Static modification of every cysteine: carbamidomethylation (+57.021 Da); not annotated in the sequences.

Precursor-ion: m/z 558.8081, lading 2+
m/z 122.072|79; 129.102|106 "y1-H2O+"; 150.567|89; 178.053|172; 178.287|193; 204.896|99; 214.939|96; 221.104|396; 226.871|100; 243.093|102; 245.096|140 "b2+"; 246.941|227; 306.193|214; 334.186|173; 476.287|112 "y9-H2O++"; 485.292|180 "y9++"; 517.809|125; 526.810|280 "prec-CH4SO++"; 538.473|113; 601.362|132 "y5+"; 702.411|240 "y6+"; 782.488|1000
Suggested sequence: M[+15.9949]PGLTNLNLK
Match confidence: fairly high, 90%
Elemental formula: C48H85N13O15S | Theoretical neutral mass: 1115.6009 Da | Cleavages seen: 4 of 9 | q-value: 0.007 | Measured neutral mass: 1115.602 Da

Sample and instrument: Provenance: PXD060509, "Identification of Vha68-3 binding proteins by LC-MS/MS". The sample derives from Drosophila melanogaster. Experimental condition: strain: S2 cell line; material: cells; extract: anti-HA immunoprecipitate, in-gel digest. Proteins were subjected to digestion with trypsin. What were the spectra measured on? Orbitrap Fusion Lumos. Fragment m/z values are singly charged equivalents where a charge could be assigned, and as recorded otherwise.